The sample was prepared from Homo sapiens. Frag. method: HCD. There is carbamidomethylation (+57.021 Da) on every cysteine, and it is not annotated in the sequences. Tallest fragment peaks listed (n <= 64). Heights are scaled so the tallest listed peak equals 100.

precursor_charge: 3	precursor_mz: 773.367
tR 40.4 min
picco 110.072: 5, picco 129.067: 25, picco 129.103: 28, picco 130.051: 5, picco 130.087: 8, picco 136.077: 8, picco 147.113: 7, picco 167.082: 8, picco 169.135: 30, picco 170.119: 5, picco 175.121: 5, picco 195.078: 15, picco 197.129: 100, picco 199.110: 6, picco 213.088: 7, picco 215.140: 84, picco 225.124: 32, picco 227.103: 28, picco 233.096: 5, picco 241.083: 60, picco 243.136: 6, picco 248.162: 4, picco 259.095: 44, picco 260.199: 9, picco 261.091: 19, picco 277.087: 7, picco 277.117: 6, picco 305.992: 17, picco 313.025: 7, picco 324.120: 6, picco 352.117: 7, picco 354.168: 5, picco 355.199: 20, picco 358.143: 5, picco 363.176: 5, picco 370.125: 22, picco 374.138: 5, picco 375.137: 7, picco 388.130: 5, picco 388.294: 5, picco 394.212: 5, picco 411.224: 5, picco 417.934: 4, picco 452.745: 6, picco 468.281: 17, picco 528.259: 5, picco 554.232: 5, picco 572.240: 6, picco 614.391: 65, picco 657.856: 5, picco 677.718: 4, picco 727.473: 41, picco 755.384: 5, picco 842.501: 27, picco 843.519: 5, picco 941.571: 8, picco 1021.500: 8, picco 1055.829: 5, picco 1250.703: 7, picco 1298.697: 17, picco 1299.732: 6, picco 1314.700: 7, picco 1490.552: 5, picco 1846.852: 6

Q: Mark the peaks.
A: 129.103 is y(1)-H2O+, 130.087 is y(1)-NH3+, 147.113 is y(1)+, 215.140 is a(2)+, 225.124 is b(2)-H2O+, 243.136 is b(2)+, 260.199 is y(2)+, 354.168 is b(3)-H2O+, 355.199 is internal PEK, 374.138 is internal PEM(ox), 375.137 is internal MEN, 388.294 is y(3)+, 468.281 is internal LPEK, 614.391 is y(5)+, 657.856 is y(11)++, 727.473 is y(6)+, 842.501 is y(7)+, 941.571 is y(8)+, 1250.703 is y(11)-CH4SO+, 1314.700 is y(11)+

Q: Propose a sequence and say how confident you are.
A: EIEEEMENPEM(ox)VDLPEKLK
Reliability: 95%
Not ruled out: none in contention

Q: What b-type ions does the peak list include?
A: b2.

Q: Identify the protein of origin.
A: Metastasis-associated protein MTA1 (MTA1, Q13330), residues 82 to 100.